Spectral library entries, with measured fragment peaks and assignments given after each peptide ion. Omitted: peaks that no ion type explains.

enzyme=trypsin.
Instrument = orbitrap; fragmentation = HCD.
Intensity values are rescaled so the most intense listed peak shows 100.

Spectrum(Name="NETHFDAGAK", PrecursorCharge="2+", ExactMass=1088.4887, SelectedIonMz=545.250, MZ=np.array([102.055, 110.072, 120.081, 129.103, 130.087, 147.113, 200.139, 201.124, 216.099, 218.151, 226.084, 244.094, 258.147, 275.172, 346.210, 373.186, 400.163, 461.238, 479.231, 482.201, 608.306, 745.373, 846.408]), intensity=np.array([15, 84, 8, 100, 35, 59, 6, 8, 26, 19, 8, 20, 7, 5, 27, 18, 7, 13, 6, 6, 28, 16, 16]), assignment=["immonium E", "immonium H", "immonium F", "y1-H2O+", "y1-NH3+", "y1+", "y2-H2O+", "y2-NH3+", "a2+", "y2+", "b2-H2O+", "b2+", "y3-NH3+", "y3+", "y4+", "y7++", "int(HFD)", "y5+", "y9-H2O++", "b4+", "y6+", "y7+", "y8+"])
Estimated confidence: 99%

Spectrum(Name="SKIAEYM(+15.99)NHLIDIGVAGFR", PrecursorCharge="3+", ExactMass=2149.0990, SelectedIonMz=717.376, MZ=np.array([102.055, 110.072, 120.081, 136.076, 157.134, 158.093, 171.114, 175.120, 185.129, 198.125, 199.109, 201.088, 216.135, 228.136, 251.151, 270.183, 311.210, 314.173, 329.220, 362.184, 364.153, 379.210, 400.258, 433.222, 450.249, 549.318, 599.344, 606.339, 719.424, 834.452, 843.937, 875.940, 879.458, 911.457, 936.002, 947.538, 968.003, 1060.622, 1197.684, 1311.725, 1394.767]), intensity=np.array([6, 35, 34, 37, 8, 7, 10, 24, 13, 19, 9, 7, 100, 9, 6, 17, 19, 12, 33, 6, 9, 8, 6, 7, 16, 6, 10, 39, 48, 58, 7, 6, 23, 13, 12, 78, 8, 49, 18, 12, 5]), assignment=["immonium E", "immonium H", "immonium F", "immonium Y", "int(IA-CO)", "y1-NH3+", "int(IG)", "y1+", "int(IA)", "b2-H2O+", "b2-NH3+", "int(AE)", "b2+", "int(GVA)", "int(HL)", "int(IGV)", "b3-H2O+", "int(IAE)", "b3+", "y3-NH3+", "int(AEY)", "y3+", "b4+", "y4-NH3+", "y4+", "y5+", "y11++", "y6+", "y7+", "y8+", "y15-CH4SO++", "y15++", "y16-CH4SO++", "y16++", "y17-CH4SO++", "y9+", "y17++", "y10+", "y11+", "y12+", "y13-CH4SO+"])
Estimated confidence: 99%

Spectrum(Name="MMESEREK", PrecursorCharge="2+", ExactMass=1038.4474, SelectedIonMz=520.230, MZ=np.array([102.055, 104.053, 129.103, 130.087, 147.113, 233.096, 235.094, 258.145, 261.090, 263.089, 432.257, 454.712, 502.229, 561.302, 648.334, 759.364, 777.377, 908.417]), intensity=np.array([7, 81, 29, 10, 14, 9, 62, 7, 8, 14, 8, 8, 5, 6, 51, 14, 100, 70]), assignment=["immonium E", "immonium M", "y1-H2O+", "y1-NH3+", "y1+", "int(ME-CO)", "a2+", "y2-H2O+", "int(ME)", "b2+", "y3+", "y7++", "int(ESER)", "y4+", "y5+", "y6-H2O+", "y6+", "y7+"])
Estimated confidence: 99%

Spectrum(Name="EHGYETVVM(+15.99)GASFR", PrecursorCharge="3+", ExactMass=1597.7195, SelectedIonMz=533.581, MZ=np.array([102.055, 110.072, 120.081, 136.076, 175.120, 267.110, 324.132, 409.221, 487.196, 537.280, 598.227, 616.238, 620.317, 684.317, 699.277, 717.286, 719.387, 783.385, 798.345, 816.355]), intensity=np.array([15, 50, 76, 51, 45, 38, 21, 18, 16, 100, 14, 25, 81, 46, 47, 41, 44, 19, 25, 22]), assignment=["a1+", "immonium H", "immonium F", "immonium Y", "y1+", "b2+", "b3+", "y3+", "b4+", "y5+", "b5-H2O+", "b5+", "y6-CH4SO+", "y6+", "b6-H2O+", "b6+", "y7-CH4SO+", "y7+", "b7-H2O+", "b7+"])
Estimated confidence: 99%